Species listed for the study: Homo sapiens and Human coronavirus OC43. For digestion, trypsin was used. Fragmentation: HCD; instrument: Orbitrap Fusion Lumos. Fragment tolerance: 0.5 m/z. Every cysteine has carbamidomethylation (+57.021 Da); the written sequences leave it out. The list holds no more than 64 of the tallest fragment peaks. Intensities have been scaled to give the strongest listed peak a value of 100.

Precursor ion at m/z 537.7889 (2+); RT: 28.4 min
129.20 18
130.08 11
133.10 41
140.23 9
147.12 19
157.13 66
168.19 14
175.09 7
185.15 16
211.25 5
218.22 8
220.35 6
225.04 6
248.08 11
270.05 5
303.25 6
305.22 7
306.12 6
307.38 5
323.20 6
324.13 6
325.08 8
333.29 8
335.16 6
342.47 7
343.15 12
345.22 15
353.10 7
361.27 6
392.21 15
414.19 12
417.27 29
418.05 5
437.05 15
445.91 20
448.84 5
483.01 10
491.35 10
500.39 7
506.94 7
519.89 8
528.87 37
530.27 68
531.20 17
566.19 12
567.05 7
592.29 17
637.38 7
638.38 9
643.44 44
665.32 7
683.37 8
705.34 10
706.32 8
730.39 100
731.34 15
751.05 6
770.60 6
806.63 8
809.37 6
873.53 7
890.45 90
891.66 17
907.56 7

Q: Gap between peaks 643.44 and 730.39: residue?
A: The difference is 86.95, which corresponds to serine (S), residue mass 87.03.

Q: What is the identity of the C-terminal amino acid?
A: It is arginine (R).

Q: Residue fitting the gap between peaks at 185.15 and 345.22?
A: The separation is 160.07, consistent with cysteine (C) with carbamidomethylation at residue mass 160.03.

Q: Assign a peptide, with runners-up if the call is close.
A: ALCSILNQR (prob. 99%)

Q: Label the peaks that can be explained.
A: 157.13 = a2 or y1-H2O; 175.09 = y1; 185.15 = b2; 303.25 = y2; 345.22 = b3; 414.19 = b4-H2O; 417.27 = y3; 445.91 = y7++; 528.87 = precursor-H2O++; 530.27 = y4; 531.20 = y4 iso1; 643.44 = y5; 730.39 = y6; 731.34 = y6 iso1; 873.53 = y7-NH3; 890.45 = y7

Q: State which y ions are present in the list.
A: y1, y2, y3, y4, y5, y6 and y7.